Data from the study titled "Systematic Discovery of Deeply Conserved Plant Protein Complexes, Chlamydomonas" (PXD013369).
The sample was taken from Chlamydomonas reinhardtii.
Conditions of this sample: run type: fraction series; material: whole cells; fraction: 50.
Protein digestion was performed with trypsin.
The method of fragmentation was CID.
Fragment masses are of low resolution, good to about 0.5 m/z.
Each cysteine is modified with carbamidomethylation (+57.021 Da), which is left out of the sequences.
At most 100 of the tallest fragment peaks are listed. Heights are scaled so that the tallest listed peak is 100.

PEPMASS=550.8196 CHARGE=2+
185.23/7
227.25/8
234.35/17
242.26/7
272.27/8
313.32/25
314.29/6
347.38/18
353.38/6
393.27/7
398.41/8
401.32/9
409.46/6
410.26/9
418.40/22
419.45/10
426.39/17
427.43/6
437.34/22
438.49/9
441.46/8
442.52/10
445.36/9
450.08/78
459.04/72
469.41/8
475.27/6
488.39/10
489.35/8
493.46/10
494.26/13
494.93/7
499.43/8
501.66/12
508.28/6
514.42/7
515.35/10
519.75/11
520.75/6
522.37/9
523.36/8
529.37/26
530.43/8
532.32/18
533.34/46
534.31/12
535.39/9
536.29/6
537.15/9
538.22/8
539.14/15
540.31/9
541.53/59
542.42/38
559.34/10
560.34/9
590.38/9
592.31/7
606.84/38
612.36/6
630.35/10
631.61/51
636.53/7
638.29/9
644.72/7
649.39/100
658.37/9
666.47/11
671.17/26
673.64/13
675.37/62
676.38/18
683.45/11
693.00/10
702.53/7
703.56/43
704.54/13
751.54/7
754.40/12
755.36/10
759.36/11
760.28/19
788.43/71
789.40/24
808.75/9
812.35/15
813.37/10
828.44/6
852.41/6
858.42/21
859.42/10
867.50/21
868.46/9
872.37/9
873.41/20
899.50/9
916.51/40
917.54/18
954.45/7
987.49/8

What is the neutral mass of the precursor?
1099.625 Da = 2 × (m/z − 1.00728).

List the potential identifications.
LAQLQEALSK, high

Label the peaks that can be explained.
{"459.04": "y(8)++", "788.43": "y(7)", "675.37": "y(6)", "541.53": "prec-H2O++", "916.51": "y(8)", "313.32": "b(3)", "789.40": "y(7) M+1", "418.40": "y(4)", "867.50": "b(8)", "917.54": "y(8) M+1", "676.38": "y(6) M+1", "347.38": "y(3)", "426.39": "b(4)", "494.26": "y(9)++", "754.40": "b(7)", "683.45": "b(6)", "868.46": "b(8) M+1", "899.50": "y(8)-NH3", "658.37": "y(6)-NH3", "987.49": "y(9)", "398.41": "a(4)", "185.23": "b(2)", "954.45": "b(9)", "427.43": "b(4) M+1"}

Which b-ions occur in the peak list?
b2, b3, b4, b6, b7, b8 and b9.

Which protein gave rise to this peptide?
WW domain-containing protein (CHLRE_10g444450v5, A0A2K3DAQ3), residues 613 to 622.

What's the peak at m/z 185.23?
That peak, m/z 185.23, is b(2): the first 2 residues (LA), charge 1+.

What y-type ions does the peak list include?
y3, y4, y6, y7, y8 and y9.